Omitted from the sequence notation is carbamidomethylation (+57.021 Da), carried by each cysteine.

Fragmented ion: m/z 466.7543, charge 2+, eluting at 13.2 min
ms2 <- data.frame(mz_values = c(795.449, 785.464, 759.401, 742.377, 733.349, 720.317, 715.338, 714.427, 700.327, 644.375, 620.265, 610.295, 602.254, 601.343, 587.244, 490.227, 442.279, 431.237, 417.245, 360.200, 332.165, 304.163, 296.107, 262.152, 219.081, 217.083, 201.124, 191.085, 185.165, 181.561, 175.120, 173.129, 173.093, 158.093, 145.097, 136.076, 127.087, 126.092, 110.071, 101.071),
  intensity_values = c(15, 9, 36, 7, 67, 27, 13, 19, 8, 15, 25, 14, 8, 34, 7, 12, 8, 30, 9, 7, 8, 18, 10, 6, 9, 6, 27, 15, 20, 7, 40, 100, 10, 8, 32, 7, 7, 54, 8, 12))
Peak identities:
175.120: y1+
360.200: y3+
431.237: y4+
601.343: y5+
714.427: y6+
785.464: y7+
219.081: b2+
332.165: b3+
158.093: y1-NH3+
191.085: a2+
101.071: imm Q
126.092: imm K(ac)-NH3
Putative peptide: M[+15.9949]ALK[+42.0106]AQGR
Probability: 0.99
Other possibilities: none found
Formula: C38H69N13O12S
Error: +3.3 ppm
Matched intensity: 32%
Bonds covered: 6 of 7
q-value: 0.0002
Source protein: S-adenosylmethionine permease SAM3 (SAM3, Q08986)
Residues: 460-467

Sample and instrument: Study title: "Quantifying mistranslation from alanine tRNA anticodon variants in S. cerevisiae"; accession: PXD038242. Source organism: Saccharomyces cerevisiae. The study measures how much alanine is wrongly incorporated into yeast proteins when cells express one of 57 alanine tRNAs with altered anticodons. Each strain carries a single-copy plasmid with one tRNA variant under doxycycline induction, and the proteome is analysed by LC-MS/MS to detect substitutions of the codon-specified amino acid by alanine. Sample conditions: material: cells; medium: medium lacking leucine and uracil. Enzymatic digestion was performed using trypsin. Spectra were acquired by HCD fragmentation; the instrument was Orbitrap Eclipse.